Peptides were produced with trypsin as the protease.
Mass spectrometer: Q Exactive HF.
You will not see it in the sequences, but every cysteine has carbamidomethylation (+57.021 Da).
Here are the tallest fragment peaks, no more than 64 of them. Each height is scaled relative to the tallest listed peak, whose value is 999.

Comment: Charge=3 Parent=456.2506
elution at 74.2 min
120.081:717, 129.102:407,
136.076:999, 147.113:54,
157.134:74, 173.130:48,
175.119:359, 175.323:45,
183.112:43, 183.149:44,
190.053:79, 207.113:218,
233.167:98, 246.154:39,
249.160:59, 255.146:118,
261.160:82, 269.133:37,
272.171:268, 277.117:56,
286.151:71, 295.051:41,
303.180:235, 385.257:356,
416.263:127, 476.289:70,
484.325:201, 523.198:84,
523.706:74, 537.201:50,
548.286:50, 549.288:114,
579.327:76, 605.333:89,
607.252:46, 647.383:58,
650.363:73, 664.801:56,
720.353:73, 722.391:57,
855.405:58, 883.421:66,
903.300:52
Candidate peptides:
* SFKIEDYVLPR - 99%
Theoretical neutral mass: 1365.7293 Da | Backbone bonds with an ion: 7 of 10 | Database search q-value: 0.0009 | Order not shown by the fragments: S1-I4
Annotation: 136.076 [imm Y], 120.081 [imm F], 175.119 [y1], 385.257 [y3], 272.171 [y2], 207.113 [a2], 484.325 [y4], 255.146 [y2-17], 605.333 [b5], 720.353 [b6], 476.289 [b4], 883.421 [b7], 647.383 [y5], 548.286 [b9^2]